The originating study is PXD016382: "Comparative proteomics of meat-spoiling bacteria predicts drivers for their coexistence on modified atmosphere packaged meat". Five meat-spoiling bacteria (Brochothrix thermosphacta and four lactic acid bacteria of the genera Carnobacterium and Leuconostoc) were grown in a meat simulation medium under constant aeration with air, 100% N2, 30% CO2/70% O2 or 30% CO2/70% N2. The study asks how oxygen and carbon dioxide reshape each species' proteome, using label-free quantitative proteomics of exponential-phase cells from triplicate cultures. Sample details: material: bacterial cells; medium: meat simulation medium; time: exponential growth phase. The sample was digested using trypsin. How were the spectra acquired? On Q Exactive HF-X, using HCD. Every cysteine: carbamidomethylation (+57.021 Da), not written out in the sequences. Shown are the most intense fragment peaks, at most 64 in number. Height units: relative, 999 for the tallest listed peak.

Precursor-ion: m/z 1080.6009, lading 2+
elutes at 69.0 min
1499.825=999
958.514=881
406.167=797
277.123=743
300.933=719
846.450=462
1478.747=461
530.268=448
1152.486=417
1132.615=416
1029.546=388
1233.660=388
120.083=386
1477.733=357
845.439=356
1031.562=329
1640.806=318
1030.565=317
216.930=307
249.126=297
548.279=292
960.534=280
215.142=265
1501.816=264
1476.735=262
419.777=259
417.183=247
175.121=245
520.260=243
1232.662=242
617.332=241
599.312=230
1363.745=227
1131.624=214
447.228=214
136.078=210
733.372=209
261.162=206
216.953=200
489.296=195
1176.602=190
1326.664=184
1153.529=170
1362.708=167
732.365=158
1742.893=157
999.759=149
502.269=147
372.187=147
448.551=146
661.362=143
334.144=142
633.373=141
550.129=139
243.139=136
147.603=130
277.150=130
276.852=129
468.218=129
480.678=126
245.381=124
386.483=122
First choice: IFADTIPLLFAPSLDVNDAK (fairly confident)
Mods: none
Elemental formula: C101H158N22O30
Error: +16.6 ppm
Explained intensity: 16%
Protein match: Aminopeptidase P family protein (ykvY, A0A1D2LE84)
Protein's organism: Brochothrix thermosphacta
Termini: one end was not made by the enzyme
Explained peaks:
1499.825=999 y14
958.514=881 none
406.167=797 none
277.123=743 none
300.933=719 none
846.450=462 none
1478.747=461 none
530.268=448 b5-H2O
1152.486=417 none
1132.615=416 none
1029.546=388 none
1233.660=388 none
120.083=386 Imm-F
1477.733=357 none
845.439=356 none
1031.562=329 none
1640.806=318 none
1030.565=317 none
216.930=307 none
249.126=297 none
548.279=292 b5
960.534=280 none
215.142=265 none
1501.816=264 none
1476.735=262 none
419.777=259 none
417.183=247 none
175.121=245 none
520.260=243 none
1232.662=242 none
617.332=241 none
599.312=230 none
1363.745=227 none
1131.624=214 none
447.228=214 b4
136.078=210 none
733.372=209 none
261.162=206 b2
216.953=200 none
489.296=195 none
1176.602=190 y11
1326.664=184 none
1153.529=170 none
1362.708=167 none
732.365=158 none
1742.893=157 none
999.759=149 none
502.269=147 none
372.187=147 none
448.551=146 none
661.362=143 b6
334.144=142 none
633.373=141 none
550.129=139 none
243.139=136 none
147.603=130 none
277.150=130 none
276.852=129 none
468.218=129 none
480.678=126 none
245.381=124 none
386.483=122 none